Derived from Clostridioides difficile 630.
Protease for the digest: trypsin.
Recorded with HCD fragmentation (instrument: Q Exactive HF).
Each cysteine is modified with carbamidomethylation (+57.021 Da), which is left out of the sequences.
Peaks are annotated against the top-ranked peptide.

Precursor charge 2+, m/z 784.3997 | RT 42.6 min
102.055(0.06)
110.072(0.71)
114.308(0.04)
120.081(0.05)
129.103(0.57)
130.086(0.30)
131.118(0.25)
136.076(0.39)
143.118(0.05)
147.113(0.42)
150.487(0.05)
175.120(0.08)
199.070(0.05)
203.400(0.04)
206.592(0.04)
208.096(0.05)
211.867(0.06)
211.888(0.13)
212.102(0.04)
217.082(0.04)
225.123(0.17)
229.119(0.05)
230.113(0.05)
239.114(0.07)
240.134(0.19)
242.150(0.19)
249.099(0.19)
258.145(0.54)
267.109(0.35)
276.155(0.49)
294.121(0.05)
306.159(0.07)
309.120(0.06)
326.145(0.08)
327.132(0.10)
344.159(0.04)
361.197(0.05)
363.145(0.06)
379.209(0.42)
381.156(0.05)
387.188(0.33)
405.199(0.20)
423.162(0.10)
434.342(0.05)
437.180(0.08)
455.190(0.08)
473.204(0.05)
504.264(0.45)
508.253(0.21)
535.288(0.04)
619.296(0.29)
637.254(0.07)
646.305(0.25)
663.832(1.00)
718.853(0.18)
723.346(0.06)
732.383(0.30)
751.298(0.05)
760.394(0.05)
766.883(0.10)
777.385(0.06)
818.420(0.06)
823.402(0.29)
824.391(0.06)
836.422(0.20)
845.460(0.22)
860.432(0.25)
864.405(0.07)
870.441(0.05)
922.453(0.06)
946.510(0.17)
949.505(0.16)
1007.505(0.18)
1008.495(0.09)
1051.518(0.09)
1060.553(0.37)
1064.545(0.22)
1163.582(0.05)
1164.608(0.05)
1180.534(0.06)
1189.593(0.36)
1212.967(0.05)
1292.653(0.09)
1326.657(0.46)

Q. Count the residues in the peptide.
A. Residue count: 13.

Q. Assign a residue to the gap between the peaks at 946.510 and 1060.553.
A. The residue matching the gap of 114.043 is asparagine (N), residue mass 114.043.

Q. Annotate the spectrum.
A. y1 (147.113); y2 (276.155); y3 (405.199); y4 (504.264); y5 (619.296); y6 (732.383); y7 (845.460); y8 (946.510); y9 (1060.553); y10 (1189.593); y11 (1326.657); y11^2 (663.832); b2 (242.150); b3 (379.209); b4 (508.253); b6 (723.346); b7 (836.422); b8 (949.505); b9 (1064.545); b11 (1292.653); y1-H2O (129.103); y1-NH3 (130.086); y2-H2O (258.145); y3-H2O (387.188); y12-H2O^2 (718.853); b2-NH3 (225.123); b3-H2O (361.197); b7-H2O (818.420); int LD (229.119); int HE-CO (239.114); int HE-H2O (249.099); int HE (267.109); immonium E (102.055); immonium H (110.072)

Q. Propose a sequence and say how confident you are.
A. LQHENTLLDVEEK, high